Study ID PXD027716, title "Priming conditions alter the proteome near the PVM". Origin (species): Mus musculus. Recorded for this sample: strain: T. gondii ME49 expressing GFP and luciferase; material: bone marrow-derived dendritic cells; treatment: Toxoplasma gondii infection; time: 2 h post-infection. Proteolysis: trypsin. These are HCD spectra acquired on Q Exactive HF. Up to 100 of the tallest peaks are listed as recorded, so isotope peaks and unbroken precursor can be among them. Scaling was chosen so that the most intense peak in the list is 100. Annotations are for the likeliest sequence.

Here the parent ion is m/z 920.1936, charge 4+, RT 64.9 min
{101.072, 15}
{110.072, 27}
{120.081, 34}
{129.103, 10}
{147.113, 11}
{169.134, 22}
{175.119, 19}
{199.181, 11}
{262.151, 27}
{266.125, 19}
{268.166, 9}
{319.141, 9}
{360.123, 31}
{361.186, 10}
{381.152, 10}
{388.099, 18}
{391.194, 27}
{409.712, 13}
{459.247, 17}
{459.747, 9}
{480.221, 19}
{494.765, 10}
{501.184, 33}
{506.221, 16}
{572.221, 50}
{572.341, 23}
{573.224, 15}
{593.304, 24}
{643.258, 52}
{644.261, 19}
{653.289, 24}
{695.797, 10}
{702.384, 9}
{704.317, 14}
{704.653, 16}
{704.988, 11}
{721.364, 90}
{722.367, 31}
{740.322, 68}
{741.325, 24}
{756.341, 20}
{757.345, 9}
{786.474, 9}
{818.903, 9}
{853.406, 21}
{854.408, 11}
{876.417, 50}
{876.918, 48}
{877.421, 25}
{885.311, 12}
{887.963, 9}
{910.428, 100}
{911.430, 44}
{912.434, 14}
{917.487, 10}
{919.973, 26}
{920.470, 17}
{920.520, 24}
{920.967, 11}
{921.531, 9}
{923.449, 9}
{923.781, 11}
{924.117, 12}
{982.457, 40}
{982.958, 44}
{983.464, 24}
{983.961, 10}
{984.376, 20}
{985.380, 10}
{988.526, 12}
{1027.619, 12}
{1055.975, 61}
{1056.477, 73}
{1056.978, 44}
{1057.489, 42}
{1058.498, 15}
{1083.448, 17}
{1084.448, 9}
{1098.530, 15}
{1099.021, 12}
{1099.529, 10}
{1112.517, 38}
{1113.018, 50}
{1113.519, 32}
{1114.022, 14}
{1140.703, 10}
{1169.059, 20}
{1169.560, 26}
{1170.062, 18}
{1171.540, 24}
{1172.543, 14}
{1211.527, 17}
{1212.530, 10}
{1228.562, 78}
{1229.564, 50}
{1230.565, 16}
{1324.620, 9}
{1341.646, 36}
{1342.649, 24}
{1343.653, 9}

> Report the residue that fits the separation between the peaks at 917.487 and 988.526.
A difference of 71.039 is observed; it matches alanine (A), residue mass 71.037.

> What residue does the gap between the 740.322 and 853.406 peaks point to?
A difference of 113.084 is observed; it matches leucine or isoleucine (L/I), residue mass 113.084.

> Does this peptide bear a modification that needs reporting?
Yes, the peptide bears oxidation on M19.

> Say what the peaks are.
175.119 (y1), 262.151 (y2), 391.194 (y3), 506.221 (y4), 653.289 (y5), 740.322 (y6), 853.406 (y7), 910.428 (y8), 1171.540 (y10), 1228.562 (y11), 1341.646 (y12), 266.125 (b2), 381.152 (b3), 480.221 (b4), 593.304 (b5), 721.364 (b6), 361.186 (b6++), 409.712 (b7++), 917.487 (b8), 459.247 (b8++), 988.526 (b9), 494.765 (b9++), 818.903 (b15++), 876.417 (b16++), 982.457 (b18++), 1055.975 (b19++), 704.317 (b19+++), 1112.517 (b20++), 1169.059 (b21++), 923.449 (b25+++), 1211.527 (y11-NH3), 1324.620 (y12-NH3), 268.166 (internal-PVA), 319.141 (internal-GNF), 360.123 (internal-PDM(ox)), 101.072 (immonium Q), 110.072 (immonium H), 120.081 (immonium F), 459.747 (b8++ isotope), 704.653 (b19+++ isotope), 704.988 (b19+++ 2nd isotope), 722.367 (b6 isotope), 741.325 (y6 isotope), 854.408 (y7 isotope), 876.918 (b16++ isotope), 877.421 (b16++ 2nd isotope), 911.430 (y8 isotope), 912.434 (y8 2nd isotope), 923.781 (b25+++ isotope), 924.117 (b25+++ 2nd isotope), 982.958 (b18++ isotope), 983.464 (b18++ 2nd isotope), 983.961 (b18++ 3rd isotope), 1056.477 (b19++ isotope), 1056.978 (b19++ 2nd isotope), 1057.489 (b19++ 3rd isotope), 1113.018 (b20++ isotope), 1113.519 (b20++ 2nd isotope), 1114.022 (b20++ 3rd isotope), 1169.560 (b21++ isotope), 1170.062 (b21++ 2nd isotope), 1172.543 (y10 isotope), 1212.530 (y11-NH3 isotope), 1229.564 (y11 isotope), 1230.565 (y11 2nd isotope), 1342.649 (y12 isotope), 1343.653 (y12 2nd isotope)

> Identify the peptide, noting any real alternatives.
HQDVLQPVAGPGHWNDPDM(ox)LLIGNFGLSFDESR
Confidence: very high

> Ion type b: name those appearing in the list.
b2, b3, b4, b5, b6, b7, b8, b9, b15, b16, b18, b19, b20, b21 and b25.

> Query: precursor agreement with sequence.
A theoretical m/z of 920.1915 puts the error at +2.3 ppm.

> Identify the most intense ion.
m/z 910.428, ion y8, the last 8 residues (GLSFDESR), charge 1+.

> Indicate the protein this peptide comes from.
Alpha-N-acetylgalactosaminidase (Naga, Q9QWR8), residues 235 to 267.